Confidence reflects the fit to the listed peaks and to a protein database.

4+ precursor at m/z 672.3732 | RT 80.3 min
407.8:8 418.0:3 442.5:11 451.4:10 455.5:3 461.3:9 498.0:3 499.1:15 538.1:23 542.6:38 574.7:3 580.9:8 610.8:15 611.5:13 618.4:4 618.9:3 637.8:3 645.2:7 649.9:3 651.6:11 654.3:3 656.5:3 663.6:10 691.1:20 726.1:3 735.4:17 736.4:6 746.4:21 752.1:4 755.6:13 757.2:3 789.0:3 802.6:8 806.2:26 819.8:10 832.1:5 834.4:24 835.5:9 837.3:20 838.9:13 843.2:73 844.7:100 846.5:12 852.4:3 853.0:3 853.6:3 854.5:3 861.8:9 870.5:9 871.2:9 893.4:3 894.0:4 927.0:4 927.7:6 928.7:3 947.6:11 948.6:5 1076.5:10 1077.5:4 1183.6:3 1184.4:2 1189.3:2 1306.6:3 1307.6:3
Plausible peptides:
1. [TMTpro]-EWDVLETEC[Carbamidomethyl]HSLK[TMTpro]K[TMTpro] [0.99]
Modified residues: a TMTpro tag on the N-terminus, carbamidomethylation on C9, a TMTpro tag on K13 and a TMTpro tag on K14 | Formula: C101[13C]21H195N23[15N]6O35S | Monoisotopic mass: 2685.4618 Da | Error: +0.7 ppm | Share of listed intensity explained: 39% | Bond coverage: 11 of 13 | Precursor neutral mass: 2685.464 Da
Annotation:
- 442.5: y2²⁺
- 451.4: y1
- 499.1: y3²⁺
- 542.6: y4²⁺
- 610.8: y5²⁺
- 651.6: y11³⁺
- 691.1: y6²⁺
- 735.4: b3
- 736.4: b3+i
- 755.6: y7²⁺
- 802.6: b10²⁺
- 806.2: y8²⁺
- 834.4: b4
- 835.5: b4+i
- 870.5: y9²⁺
- 893.4: b12-H2O²⁺
- 927.0: y10²⁺
- 947.6: b5
- 948.6: b5+i
- 1076.5: b6
- 1077.5: b6+i
- 1306.6: b8
- 1307.6: b8+i

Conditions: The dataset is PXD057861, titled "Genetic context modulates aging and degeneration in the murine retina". The biological source of the sample is Mus musculus. The sample: material: retina; mixed conditions: nine mouse strains at 4, 12 and 18 months, both sexes, plus pooled carrier channel. Protease: trypsin. Tandem mass spectra were obtained on Orbitrap Eclipse by means of CID fragmentation. Fragments were measured at unit resolution, so match them within 0.5 m/z.